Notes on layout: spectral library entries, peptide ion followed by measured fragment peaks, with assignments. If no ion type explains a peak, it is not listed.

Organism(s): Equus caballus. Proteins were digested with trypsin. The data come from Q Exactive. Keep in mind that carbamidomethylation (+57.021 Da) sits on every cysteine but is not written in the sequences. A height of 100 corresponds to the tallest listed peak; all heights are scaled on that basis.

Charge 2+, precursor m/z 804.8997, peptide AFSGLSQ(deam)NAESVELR
• mz:143.118 int:11 <GL-CO internal>
• mz:145.061 int:10 <SG internal>
• mz:158.093 int:9 <y1-NH3+>
• mz:171.113 int:8 <GL internal>
• mz:175.119 int:59 <y1+>
• mz:186.088 int:6 <NA internal>
• mz:191.118 int:76 <a2+>
• mz:199.072 int:7 <SQ(deam)-H2O internal>
• mz:201.124 int:8 <LS internal>
• mz:217.082 int:6 <SQ(deam) internal>
• mz:219.113 int:48 <b2+>
• mz:235.108 int:8 <FS internal>
• mz:240.134 int:11 <SGL-H2O internal>
• mz:258.145 int:27 <SGL internal>
• mz:274.118 int:13 <FSG-H2O internal>
• mz:288.135 int:9 <b3-H2O+>
• mz:288.203 int:53 <y2+>
• mz:292.130 int:9 <FSG internal>
• mz:306.145 int:7 <b3+>
• mz:345.156 int:19 <b4-H2O+>
• mz:345.177 int:5 <SGLS internal>
• mz:363.166 int:10 <b4+>
• mz:417.246 int:16 <y3+>
• mz:516.314 int:9 <y4+>
• mz:603.346 int:46 <y5+>
• mz:714.378 int:7 <y6-H2O+>
• mz:732.389 int:34 <y6+>
• mz:900.442 int:9 <y8-NH3+>
• mz:917.469 int:47 <y8+>
• mz:1028.500 int:7 <y9-H2O+>
• mz:1046.513 int:29 <y9+>
• mz:1116.516 int:7 <y10-NH3+>
• mz:1133.545 int:100 <y10+>
• mz:1246.626 int:11 <y11+>
• mz:1303.647 int:14 <y12+>
• mz:1390.690 int:22 <y13+>
ID confidence: 99%

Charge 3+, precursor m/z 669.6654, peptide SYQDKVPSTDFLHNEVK
• mz:130.087 int:16 <y1-NH3+>
• mz:136.076 int:28 <immonium Y>
• mz:147.113 int:23 <y1+>
• mz:157.097 int:4 <PS-CO internal>
• mz:185.092 int:5 <PS internal>
• mz:216.098 int:4 <QD-CO internal>
• mz:223.108 int:100 <a2+>
• mz:244.093 int:18 <QD internal>
• mz:244.129 int:8 <DK internal>
• mz:246.181 int:18 <y2+>
• mz:251.103 int:13 <b2+>
• mz:251.150 int:5 <LH internal>
• mz:252.109 int:10 <HN internal>
• mz:343.197 int:6 <DKV internal>
• mz:363.140 int:4 <HNE-H2O internal>
• mz:372.189 int:6 <QDK internal>
• mz:379.161 int:4 <b3+>
• mz:381.152 int:8 <HNE internal>
• mz:401.167 int:8 <PSTD internal>
• mz:471.257 int:8 <y4-H2O+>
• mz:480.221 int:7 <HNEV internal>
• mz:489.267 int:14 <y4+>
• mz:494.188 int:5 <b4+>
• mz:622.285 int:4 <b5+>
• mz:626.326 int:23 <y5+>
• mz:703.341 int:6 <b6-H2O+>
• mz:721.353 int:16 <b6+>
• mz:739.411 int:7 <y6+>
• mz:886.480 int:6 <y7+>
• mz:1001.508 int:5 <y8+>
• mz:1189.583 int:5 <y10+>
• mz:1286.637 int:15 <y11+>
ID confidence: 99%